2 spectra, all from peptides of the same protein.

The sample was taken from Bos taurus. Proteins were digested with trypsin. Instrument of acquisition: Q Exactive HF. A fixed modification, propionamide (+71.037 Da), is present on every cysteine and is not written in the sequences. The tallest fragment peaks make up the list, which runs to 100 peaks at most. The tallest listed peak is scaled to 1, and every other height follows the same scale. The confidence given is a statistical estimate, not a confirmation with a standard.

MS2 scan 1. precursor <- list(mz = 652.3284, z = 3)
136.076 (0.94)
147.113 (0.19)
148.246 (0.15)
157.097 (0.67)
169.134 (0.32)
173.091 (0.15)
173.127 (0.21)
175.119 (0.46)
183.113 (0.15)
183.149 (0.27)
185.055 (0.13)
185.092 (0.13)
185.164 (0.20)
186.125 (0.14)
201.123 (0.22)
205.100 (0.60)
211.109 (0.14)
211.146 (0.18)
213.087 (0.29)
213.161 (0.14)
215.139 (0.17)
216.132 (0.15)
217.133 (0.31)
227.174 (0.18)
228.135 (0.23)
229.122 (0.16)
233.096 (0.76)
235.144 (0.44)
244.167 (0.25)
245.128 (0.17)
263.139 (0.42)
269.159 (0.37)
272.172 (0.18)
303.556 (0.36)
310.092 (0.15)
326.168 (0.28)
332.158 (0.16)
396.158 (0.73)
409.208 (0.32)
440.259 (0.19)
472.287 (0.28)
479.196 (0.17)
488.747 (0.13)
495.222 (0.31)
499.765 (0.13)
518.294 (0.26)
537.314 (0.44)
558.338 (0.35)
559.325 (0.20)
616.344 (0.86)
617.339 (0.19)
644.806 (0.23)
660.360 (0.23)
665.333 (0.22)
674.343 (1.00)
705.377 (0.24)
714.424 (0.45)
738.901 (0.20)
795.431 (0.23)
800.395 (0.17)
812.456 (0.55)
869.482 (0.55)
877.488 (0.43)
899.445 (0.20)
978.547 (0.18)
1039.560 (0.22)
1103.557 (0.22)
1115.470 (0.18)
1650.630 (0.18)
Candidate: TMYVIPFSM(+15.99)GPVGSPLSR
ID confidence: 99%
Other possibilities: none in contention
Fragment matches: 136.08 = immonium Y, 157.10 = internal VG, 173.13 = internal LS-28, 175.12 = y1, 183.11 = internal LS-18, 183.15 = internal IP-28, 185.09 = internal SP, 185.16 = internal VI-28, 201.12 = internal LS, 205.10 = a2, 211.15 = internal IP, 213.16 = internal VI, 228.14 = y4-17(2+), 233.10 = b2, 235.14 = internal YV-28, 245.13 = y2-17, 263.14 = internal YV, 332.16 = internal PFS, 396.16 = b3, 472.29 = y4, 479.20 = internal PFSM(+15.99), 495.22 = b4, 499.77 = y10-18(2+), 559.33 = y5, 616.34 = y6, 665.33 = y13-18(2+), 674.34 = y13(2+), 705.38 = b6, 795.43 = y8-17, 812.46 = y8, 869.48 = y9, 1103.56 = y11

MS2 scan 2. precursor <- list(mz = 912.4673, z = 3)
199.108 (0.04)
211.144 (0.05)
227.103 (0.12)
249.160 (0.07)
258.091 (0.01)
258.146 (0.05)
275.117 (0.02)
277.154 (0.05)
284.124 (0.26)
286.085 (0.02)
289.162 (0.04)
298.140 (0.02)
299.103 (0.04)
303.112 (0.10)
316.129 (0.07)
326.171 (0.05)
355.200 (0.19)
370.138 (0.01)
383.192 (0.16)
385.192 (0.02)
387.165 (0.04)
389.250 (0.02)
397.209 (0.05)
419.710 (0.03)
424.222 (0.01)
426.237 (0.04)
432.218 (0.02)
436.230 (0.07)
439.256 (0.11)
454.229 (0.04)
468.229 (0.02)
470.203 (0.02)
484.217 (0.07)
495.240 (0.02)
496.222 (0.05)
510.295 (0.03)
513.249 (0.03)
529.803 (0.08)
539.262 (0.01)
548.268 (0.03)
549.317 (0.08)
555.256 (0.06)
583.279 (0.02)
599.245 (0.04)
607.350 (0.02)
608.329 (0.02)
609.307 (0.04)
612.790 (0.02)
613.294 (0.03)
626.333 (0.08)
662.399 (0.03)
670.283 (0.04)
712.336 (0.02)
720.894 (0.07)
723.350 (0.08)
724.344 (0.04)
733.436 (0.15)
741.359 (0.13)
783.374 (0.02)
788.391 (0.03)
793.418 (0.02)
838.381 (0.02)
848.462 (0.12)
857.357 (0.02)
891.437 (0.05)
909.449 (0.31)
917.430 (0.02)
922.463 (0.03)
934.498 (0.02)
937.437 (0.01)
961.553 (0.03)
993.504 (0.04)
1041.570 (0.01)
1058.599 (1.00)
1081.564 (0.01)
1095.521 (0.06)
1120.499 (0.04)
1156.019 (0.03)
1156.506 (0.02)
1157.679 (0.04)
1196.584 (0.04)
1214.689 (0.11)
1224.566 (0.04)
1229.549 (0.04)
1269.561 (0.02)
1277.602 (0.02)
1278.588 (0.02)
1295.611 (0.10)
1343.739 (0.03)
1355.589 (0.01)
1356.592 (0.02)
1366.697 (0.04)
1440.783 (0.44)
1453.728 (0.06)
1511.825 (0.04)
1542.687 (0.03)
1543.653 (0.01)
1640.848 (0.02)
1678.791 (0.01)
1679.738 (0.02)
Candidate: QCPIIDPAWEAPEGVPIDAIIFGGR
ID confidence: 99%
Other possibilities: none in contention
Fragment matches: 199.11 = internal PE-28, 211.14 = internal PI, 227.10 = internal PE, 275.12 = a2, 284.12 = internal DPA, 286.09 = b2-17, 289.16 = y3, 298.14 = internal EAP, 303.11 = b2, 316.13 = internal WE, 326.17 = internal IDP, 383.19 = internal PEGV, 385.19 = internal CPI, 387.17 = internal AWE, 397.21 = internal IDPA, 436.23 = y4, 439.26 = internal PIID, 470.20 = internal DPAW, 484.22 = internal PAWE, 495.24 = b4-18, 496.22 = b4-17, 510.30 = internal PIDAI, 513.25 = b4, 529.80 = y10(2+), 549.32 = y5, 555.26 = internal PAWEA, 609.31 = b5-17, 626.33 = b5, 662.40 = y6, 720.89 = y14(2+), 723.35 = b6-18, 733.44 = y7, 741.36 = b6, 848.46 = y8, 891.44 = b8-18, 909.45 = b8, 961.55 = y9, 1041.57 = y10-17, 1058.60 = y10, 1095.52 = b9, 1214.69 = y12, 1224.57 = b10, 1277.60 = b11-18, 1278.59 = b11-17, 1295.61 = b11, 1343.74 = y13, 1440.78 = y14, 1511.83 = y15

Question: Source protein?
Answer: Phosphoenolpyruvate carboxykinase [GTP], mitochondrial (PCK2, F1MDS3).

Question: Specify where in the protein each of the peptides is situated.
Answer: TMYVIPFSMGPVGSPLSR (156-173), QCPIIDPAWEAPEGVPIDAIIFGGR (430-454).

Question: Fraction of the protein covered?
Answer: Coverage by residue: 43 of 640 (7%).